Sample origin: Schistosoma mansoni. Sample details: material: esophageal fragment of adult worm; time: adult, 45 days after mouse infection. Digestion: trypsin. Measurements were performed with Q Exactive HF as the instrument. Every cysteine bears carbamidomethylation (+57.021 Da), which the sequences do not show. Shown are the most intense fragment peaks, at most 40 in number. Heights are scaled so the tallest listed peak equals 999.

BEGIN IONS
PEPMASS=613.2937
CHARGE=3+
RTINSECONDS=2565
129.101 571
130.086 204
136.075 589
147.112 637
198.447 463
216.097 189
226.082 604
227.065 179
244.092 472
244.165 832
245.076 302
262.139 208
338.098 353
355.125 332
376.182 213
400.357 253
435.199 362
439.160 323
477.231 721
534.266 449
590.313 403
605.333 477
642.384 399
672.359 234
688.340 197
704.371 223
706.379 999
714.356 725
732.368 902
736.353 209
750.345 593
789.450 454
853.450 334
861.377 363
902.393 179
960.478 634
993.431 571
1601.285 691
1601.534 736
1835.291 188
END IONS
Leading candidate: YDRVPTIDQCLTNDK
Confidence: secure
Monoisotopic mass: 1836.8676 Da | Explained intensity: 51% | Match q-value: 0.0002 | Protein match: NADH dehydrogenase [ubiquinone] 1 beta subcomplex subunit 10 (G4VK46) | Species: Schistosoma mansoni
Identified fragments:
* 129.10 = y1-18
* 130.09 = y1-17
* 136.08 = immonium Y
* 147.11 = y1
* 216.10 = int(TN)
* 244.09 = int(DQ)
* 262.14 = y2
* 376.18 = y3
* 435.20 = b3
* 477.23 = y4
* 534.27 = b4
* 590.31 = y5
* 704.37 = a6
* 714.36 = b6-18
* 732.37 = b6
* 750.35 = y6
* 861.38 = y7-17
* 960.48 = b8
* 993.43 = y8